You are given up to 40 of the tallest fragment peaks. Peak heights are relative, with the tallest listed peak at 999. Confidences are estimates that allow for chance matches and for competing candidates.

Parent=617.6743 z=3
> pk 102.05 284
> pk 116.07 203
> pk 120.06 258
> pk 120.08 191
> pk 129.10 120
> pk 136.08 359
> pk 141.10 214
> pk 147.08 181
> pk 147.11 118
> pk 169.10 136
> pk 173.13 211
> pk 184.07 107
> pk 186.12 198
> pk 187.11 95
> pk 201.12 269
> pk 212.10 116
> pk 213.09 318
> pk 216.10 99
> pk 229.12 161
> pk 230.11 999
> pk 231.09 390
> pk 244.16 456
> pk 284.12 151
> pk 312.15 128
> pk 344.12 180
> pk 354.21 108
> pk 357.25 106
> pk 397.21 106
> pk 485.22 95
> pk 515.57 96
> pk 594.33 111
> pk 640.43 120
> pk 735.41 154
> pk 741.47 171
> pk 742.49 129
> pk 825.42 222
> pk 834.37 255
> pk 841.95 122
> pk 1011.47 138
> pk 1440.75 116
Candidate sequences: {"APNVAMLDYLTIGILPK with a sodium ion in place of a proton (+21.982 Da) (unlocalised)": "highly likely, 90%"}
Protein's organism: Blautia producta; Observed mass: 1850.001 Da
What each peak is: y(1) +K 147.11, y(2) +P 244.16, y(3) +L 357.25, y(6) +IGI 640.43, y(7) +T 741.47, y(13)^2 735.41, y(15)^2 +NV 841.95, b(2) +AP 169.10, b(8) 834.37, y(1)-H2O 129.10, a(2) 141.10, immonium Y 136.08

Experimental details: Origin (species): Blautia producta ATCC 27340 = DSM 2950. Digestion enzyme: trypsin. The experiment used HCD for fragmentation.